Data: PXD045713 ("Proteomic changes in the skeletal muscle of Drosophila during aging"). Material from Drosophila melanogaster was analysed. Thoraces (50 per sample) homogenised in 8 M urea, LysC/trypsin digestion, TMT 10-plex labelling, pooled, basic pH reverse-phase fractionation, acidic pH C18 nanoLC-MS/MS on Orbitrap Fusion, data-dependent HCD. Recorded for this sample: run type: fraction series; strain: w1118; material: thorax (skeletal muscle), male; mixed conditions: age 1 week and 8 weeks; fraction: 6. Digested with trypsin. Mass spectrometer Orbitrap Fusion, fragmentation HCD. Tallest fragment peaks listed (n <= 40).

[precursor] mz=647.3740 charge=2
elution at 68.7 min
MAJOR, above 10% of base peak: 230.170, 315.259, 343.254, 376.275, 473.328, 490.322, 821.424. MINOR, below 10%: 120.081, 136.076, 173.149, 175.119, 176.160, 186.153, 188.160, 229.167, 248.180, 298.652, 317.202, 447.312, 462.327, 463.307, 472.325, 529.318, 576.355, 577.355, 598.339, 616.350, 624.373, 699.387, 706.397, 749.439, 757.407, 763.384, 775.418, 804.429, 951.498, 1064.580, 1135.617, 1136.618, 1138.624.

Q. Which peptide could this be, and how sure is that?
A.
#1 [TMT6plex]-LFSEDPK[TMT6plex], high

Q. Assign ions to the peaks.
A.
376.275  y1+
473.328  y2+
804.429  y5+
951.498  y6+
343.254  b1+
490.322  b2+
577.355  b3+
706.397  b4+
821.424  b5+
699.387  y4-H2O+
315.259  a1+
462.327  a2+
120.081  immonium F
230.170  tag ion

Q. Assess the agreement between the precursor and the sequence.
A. That is an error of -3.7 ppm, since the calculated m/z is 647.3764.

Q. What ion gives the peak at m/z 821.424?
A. The m/z 821.424 peak is b5+, meaning the first 5 residues (LFSED), charge 1+.

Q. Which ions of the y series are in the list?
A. y1, y2, y5 and y6.

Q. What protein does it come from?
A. Uncharacterized protein, isoform H (Dmel\CG7518, Q9VG05), residues 180 to 186.